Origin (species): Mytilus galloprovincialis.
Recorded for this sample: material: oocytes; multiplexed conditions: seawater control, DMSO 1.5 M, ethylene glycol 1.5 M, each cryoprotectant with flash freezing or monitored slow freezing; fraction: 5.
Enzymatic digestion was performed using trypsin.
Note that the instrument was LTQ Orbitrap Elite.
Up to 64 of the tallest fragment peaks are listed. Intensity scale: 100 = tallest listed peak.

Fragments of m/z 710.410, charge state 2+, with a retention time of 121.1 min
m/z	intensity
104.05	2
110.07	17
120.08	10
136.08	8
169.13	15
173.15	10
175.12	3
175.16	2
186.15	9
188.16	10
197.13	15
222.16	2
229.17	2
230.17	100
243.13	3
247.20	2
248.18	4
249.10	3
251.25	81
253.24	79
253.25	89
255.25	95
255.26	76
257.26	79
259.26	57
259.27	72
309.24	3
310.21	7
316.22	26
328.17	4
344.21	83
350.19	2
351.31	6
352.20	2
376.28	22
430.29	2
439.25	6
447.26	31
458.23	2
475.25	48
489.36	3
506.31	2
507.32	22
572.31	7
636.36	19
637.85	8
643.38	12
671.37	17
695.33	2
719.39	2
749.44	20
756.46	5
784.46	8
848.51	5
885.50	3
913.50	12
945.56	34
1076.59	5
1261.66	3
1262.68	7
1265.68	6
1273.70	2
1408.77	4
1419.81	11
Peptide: [TMT6plex]-NMPVLEMK[TMT6plex]
Match confidence: near certain, 99%
Modified residues: a TMT 6/10/11-plex tag on the N-terminus and a TMT 6/10/11-plex tag on K8; Molecular formula: C57[13C]8H112N12[15N]2O16S2; Calculated monoisotopic mass: 1418.8031 Da; Residues the ladder does not order: none
Identified fragments:
104.05 → immonium M
230.17 → cleaved tag
310.21 → PVL internal
316.22 → a1
328.17 → MPV internal
344.21 → b1
376.28 → y1
439.25 → PVLE internal
447.26 → a2
458.23 → b2-NH3
475.25 → b2
507.32 → y2
572.31 → b3
636.36 → y3
643.38 → a4
671.37 → b4
749.44 → y4
756.46 → a5
784.46 → b5
848.51 → y5
913.50 → b6
945.56 → y6
1419.81 → precursor